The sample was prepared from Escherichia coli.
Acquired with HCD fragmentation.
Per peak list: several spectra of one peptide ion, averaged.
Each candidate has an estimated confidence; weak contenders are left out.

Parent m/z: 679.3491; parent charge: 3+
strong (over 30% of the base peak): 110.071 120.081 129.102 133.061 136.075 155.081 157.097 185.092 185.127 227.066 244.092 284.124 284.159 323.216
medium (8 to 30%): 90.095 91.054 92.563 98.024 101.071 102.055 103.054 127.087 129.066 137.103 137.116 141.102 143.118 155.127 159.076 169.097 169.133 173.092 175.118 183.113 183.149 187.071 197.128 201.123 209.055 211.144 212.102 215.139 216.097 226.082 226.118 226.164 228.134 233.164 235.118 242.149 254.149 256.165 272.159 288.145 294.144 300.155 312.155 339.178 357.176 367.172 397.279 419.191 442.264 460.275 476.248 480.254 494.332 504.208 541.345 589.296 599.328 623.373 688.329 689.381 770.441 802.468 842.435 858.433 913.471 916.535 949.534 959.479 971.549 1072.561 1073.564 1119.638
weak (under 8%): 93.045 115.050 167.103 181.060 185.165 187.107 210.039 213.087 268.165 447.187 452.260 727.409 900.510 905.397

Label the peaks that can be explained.
y1 at 155.127 | y2 at 226.164 | y3 at 323.216 | y4 at 460.275 | y7 at 689.381 | y8 at 802.468 | y9 at 949.534 | y11 at 1119.638 | b2 at 244.092 | b3 at 357.176 | y1-H2O at 137.116 | y4-H2O at 442.264 | b2-H2O at 226.082 | b2-NH3 at 227.066 | a2 at 216.097 | int(LGT-H2O) at 254.149 | int(LGT) at 272.159 | int(PGE) at 284.124 | int(GTAH) at 367.172 | int(PGEY) at 447.187 | int(PGEYG) at 504.208 | Q immonium at 101.071 | E immonium at 102.055 | H immonium at 110.071 | F immonium at 120.081 | Y immonium at 136.075

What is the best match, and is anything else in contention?
DQLNPGEYGLFLGTAHPAK(+8) (almost certain, 99%)

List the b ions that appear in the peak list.
b2 and b3.

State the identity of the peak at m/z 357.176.
m/z 357.176 is identified as b3, representing the first 3 residues (DQL), charge 1+.

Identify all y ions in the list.
y1, y2, y3, y4, y7, y8, y9 and y11.